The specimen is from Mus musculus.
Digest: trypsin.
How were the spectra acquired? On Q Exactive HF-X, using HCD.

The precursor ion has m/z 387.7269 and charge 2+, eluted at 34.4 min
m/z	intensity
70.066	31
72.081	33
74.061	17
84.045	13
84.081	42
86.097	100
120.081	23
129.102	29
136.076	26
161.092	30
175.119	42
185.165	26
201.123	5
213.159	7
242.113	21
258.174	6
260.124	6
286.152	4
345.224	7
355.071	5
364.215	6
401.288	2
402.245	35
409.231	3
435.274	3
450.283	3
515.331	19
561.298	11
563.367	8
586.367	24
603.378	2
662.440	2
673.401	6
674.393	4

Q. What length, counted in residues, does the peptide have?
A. Its length is 8 residues.

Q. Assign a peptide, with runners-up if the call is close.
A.
* TSALGLGR 99%

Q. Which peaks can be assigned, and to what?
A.
- y1, 175.119
- y3, 345.224
- y4, 402.245
- y5, 515.331
- y6, 586.367
- y7, 673.401
- b3, 260.124
- b3-H2O, 242.113
- a1, 74.061
- a2, 161.092
- immonium L/I, 86.097

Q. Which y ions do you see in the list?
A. y1, y3, y4, y5, y6 and y7.

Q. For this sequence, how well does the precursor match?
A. Calculated m/z: 387.7271; error: -0.4 ppm.